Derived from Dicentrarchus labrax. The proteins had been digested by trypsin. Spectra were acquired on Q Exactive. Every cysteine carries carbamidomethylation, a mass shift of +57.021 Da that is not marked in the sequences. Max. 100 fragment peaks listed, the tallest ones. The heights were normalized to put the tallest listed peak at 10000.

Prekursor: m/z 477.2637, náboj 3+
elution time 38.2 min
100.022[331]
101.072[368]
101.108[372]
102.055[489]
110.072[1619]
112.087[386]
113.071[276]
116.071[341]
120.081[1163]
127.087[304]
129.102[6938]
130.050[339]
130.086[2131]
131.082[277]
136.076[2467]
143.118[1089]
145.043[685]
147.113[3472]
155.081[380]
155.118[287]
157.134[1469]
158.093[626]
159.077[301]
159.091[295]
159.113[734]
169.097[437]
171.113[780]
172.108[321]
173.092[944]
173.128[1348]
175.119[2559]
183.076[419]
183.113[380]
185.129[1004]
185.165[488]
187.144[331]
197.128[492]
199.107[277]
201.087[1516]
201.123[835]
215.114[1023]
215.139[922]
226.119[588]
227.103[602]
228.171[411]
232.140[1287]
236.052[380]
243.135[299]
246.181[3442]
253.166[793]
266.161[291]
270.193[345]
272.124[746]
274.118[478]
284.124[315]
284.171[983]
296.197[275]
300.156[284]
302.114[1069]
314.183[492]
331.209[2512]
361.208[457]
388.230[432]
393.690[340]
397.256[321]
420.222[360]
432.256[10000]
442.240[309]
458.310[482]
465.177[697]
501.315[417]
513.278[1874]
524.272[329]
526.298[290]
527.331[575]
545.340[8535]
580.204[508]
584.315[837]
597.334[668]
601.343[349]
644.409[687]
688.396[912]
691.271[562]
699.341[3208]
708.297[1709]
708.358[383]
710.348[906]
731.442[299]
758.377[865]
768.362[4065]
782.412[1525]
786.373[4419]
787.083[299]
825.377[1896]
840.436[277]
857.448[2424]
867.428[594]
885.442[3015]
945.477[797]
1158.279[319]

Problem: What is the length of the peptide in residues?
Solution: 13 residues in total.

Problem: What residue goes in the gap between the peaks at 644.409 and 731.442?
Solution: The observed gap, 87.033, agrees with the residue mass of serine (S), 87.032.

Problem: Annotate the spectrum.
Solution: y(4) 432.256; y(5) 545.340; b(7) 786.373; b(7)-H2O 768.362; b(6) 699.341; b(8) 885.442; y(1) 175.119; y(3) 331.209; a(8) 857.448; b(4) 513.278; internal TV-CO 173.128; y(2) 232.140; y(2)-NH3 215.114; internal IT 215.139; a(7) 758.377; b(5) 584.315; internal TV 201.123; b(2)-NH3 253.166; y(6) 644.409; y(1)-NH3 158.093; b(8)-H2O 867.428; y(5)-H2O 527.331; y(3)-NH3 314.183; internal IT-H2O 197.128; immonium R-NH3 112.087; internal TV-H2O 183.113; immonium Q 101.072; b(2) 270.193; b(7)(2+) 393.690; internal IT-CO 187.144; b(2)-NH3(2+) 127.087; y(7) 731.442

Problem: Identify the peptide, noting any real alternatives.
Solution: IRQDADSVITVGR [confident, 99%]